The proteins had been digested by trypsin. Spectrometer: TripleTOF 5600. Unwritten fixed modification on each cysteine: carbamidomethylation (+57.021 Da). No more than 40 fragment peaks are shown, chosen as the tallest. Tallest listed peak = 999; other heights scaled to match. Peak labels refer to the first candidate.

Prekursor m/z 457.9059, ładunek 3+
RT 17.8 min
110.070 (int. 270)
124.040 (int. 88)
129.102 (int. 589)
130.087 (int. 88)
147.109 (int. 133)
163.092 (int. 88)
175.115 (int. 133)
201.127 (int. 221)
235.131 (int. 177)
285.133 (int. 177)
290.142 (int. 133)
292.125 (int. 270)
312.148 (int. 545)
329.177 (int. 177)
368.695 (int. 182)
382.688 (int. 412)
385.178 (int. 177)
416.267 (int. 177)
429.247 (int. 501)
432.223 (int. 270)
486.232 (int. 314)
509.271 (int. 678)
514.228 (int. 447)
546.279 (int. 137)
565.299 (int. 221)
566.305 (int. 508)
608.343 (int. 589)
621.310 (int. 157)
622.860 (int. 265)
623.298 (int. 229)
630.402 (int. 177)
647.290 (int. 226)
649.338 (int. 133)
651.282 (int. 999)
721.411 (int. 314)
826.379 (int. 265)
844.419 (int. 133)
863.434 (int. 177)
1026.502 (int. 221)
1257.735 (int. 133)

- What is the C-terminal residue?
  Residue: lysine (K).

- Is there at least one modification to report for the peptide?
  Yes. What should be reported: acetylation on the N-terminus.

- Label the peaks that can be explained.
  509.271 y4 | 608.343 y5 +V | 721.411 y6 +L | 385.178 b3 +[Acetyl]-ADR | 514.228 b4 +E | 651.282 b5 +H | 382.688 b6^2 +L | 863.434 b7 +V | 432.223 b7^2 | 1026.502 b8 +Y | 129.102 y1-H2O | 130.087 y1-NH3 | 329.177 y3-NH3 | 621.310 y10-NH3^2 | 486.232 a4 | 110.070 H immonium

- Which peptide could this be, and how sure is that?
  [Acetyl]-ADREHLVYQAK
Match probability: 99%